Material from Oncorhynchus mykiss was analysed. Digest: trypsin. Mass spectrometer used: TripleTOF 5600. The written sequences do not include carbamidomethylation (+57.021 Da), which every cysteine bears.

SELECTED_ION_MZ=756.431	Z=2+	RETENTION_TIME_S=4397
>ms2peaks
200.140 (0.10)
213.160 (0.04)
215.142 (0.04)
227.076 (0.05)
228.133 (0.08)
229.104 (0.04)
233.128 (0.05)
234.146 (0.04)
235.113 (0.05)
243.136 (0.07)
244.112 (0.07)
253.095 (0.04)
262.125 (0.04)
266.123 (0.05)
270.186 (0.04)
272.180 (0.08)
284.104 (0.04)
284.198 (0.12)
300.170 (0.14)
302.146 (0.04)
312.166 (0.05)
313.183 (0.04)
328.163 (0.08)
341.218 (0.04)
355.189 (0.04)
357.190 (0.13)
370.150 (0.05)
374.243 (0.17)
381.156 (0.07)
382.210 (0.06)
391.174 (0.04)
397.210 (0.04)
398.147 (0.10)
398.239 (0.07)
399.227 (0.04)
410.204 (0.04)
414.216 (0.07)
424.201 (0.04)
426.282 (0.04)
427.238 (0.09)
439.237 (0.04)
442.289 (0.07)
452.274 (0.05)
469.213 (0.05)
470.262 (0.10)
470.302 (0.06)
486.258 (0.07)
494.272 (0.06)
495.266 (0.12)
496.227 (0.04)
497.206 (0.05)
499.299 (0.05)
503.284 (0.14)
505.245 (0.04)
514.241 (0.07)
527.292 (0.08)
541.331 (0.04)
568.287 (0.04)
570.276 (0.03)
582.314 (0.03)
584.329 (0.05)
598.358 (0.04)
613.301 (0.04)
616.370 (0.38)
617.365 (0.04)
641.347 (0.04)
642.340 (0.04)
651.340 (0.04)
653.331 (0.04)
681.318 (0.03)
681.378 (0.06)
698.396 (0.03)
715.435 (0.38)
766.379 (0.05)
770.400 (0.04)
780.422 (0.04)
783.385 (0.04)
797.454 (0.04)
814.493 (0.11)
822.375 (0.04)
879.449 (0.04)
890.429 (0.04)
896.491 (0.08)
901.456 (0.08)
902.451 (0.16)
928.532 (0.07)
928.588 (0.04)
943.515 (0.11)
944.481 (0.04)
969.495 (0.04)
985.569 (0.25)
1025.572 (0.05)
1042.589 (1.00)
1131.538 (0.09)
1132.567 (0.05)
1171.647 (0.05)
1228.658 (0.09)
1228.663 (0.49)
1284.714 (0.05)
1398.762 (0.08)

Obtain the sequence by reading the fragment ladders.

Precursor m/z = 756.431, charge = 2+, neutral mass = 1510.847 Da.

y series, read from the C-terminus, starting from water plus a proton (19.018):
y(n) 374.243: +355.225 = unidentified residues
y(n) 503.284: +129.041 = E
y(n) 616.370: +113.086 = L/I
y(n) 715.435: +99.065 = V
y(n) 814.493: +99.058 = V
y(n) 928.532: +114.039 = N
y(n) 985.569: +57.037 = G
y(n) 1042.589: +57.020 = G
y(n) 1228.663: +186.074 = W
y(n) 1398.762: +170.099 = a gap, perhaps A + V, or G + L/I
Remaining mass between the last y ion and MH+: 113.09 = L/I

b-ion ladder, read starting at the N-terminus, from a single proton (1.007):
b(n) 284.198: +283.191 = unidentified residues
b(n) 527.292: +243.094 = a gap, perhaps D + Q, or E + N, or G + W
b(n) 584.329: +57.037 = G
b(n) 896.491: +312.162 = unidentified residues

Sequence with mass gaps: L<gap 170.099>WGGNVVLE<gap 355.225>. Any L could be I.

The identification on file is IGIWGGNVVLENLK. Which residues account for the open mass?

- GI: calculated 170.106, observed 170.099
- NLK: calculated 355.222, observed 355.225
Calculated mass 1510.851 Da; observed 1510.847 Da.

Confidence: firm
Ion assignments: 1042.589: y10, 1228.663: y11, 616.370: y5, 715.435: y6, 985.569: y9, 374.243: y3, 300.170: internal IW, 503.284: y4, 357.190: internal GIW, 284.198: b3, 814.493: y7, 470.262: internal LENL, 200.140: internal NL-CO, 1398.762: y13, 896.491: b9, 328.163: internal GGNV, 228.133: internal NL, 527.292: b5, 486.258: y4-NH3, 414.216: internal GIWG, 928.532: y8, 243.136: internal LE, 499.299: a5, 1025.572: y10-NH3, 452.274: b4-H2O, 584.329: b6, 598.358: y5-H2O, 213.160: internal VL, 698.396: y6-NH3